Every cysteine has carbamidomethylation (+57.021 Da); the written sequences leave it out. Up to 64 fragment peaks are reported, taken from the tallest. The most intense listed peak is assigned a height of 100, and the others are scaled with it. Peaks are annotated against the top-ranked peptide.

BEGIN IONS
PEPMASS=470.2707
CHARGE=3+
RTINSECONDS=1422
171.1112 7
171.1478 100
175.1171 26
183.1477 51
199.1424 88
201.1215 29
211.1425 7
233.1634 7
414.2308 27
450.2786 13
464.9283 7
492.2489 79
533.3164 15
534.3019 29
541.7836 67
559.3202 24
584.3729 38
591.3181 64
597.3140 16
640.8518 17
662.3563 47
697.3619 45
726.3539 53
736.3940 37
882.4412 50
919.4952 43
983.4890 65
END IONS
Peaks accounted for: 450.28 -> y3, 597.31 -> y4, 726.35 -> y5, 882.44 -> y7, 983.49 -> y8, 492.25 -> y8^2, 541.78 -> y9^2, 591.32 -> y10^2, 640.85 -> y11^2, 584.37 -> b6, 533.32 -> y4-CH4SO, 662.36 -> y5-CH4SO, 919.50 -> y8-CH4SO, 559.32 -> y10-CH4SO^2, 211.14 -> b2-NH3, 171.15 -> VV-CO internal, 199.14 -> VV internal, 201.12 -> VT internal
Top hit: KVVVTGVEM[Oxidation]FRK
Certainty: 0.99
Modifications: oxidation on M9; Elemental formula: C63H109N17O17S; Explained intensity: 78%; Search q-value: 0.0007

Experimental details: Experimental condition: organism: Homo sapiens; material: dental calculus (archaeological); extract: SP3 protein extraction, trypsin digest. Digestion of the proteins employed trypsin. Mass spectrometer: Q Exactive.